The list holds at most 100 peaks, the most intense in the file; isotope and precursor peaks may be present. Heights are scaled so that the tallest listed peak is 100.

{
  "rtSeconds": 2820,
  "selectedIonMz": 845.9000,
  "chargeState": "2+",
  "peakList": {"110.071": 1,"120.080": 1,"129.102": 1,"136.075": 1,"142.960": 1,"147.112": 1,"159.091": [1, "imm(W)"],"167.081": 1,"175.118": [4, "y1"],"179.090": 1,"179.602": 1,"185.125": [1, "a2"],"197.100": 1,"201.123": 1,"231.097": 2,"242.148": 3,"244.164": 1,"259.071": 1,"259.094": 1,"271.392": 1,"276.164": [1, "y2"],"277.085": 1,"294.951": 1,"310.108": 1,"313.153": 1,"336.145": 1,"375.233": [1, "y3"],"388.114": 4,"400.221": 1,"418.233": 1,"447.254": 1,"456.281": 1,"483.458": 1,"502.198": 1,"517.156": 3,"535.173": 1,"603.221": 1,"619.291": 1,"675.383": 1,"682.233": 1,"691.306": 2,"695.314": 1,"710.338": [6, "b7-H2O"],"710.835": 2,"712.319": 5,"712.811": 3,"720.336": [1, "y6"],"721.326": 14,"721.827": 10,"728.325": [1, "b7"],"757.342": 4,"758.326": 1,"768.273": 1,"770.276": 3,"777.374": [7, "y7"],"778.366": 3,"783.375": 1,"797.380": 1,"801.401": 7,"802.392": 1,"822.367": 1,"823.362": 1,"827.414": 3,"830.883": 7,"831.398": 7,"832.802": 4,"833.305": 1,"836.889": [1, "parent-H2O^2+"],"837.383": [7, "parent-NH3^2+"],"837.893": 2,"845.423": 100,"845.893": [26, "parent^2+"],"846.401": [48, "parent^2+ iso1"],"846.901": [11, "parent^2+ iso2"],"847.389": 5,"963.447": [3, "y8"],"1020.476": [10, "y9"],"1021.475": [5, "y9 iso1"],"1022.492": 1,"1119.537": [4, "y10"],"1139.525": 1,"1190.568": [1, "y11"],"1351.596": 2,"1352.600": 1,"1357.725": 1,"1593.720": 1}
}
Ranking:
1. [Acetyl]-GLQC[Carbamidomethyl]AVGWGSEEVTR (99%)
Theoretical neutral mass: 1689.7781 Da
Precursor mass error: +4.4 ppm
Organism: Homo sapiens
Measured neutral mass: 1689.785 Da
Stretches of unproven order: G1-C4, S10-E12

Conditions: Source species: Homo sapiens. Precursors were fragmented using HCD.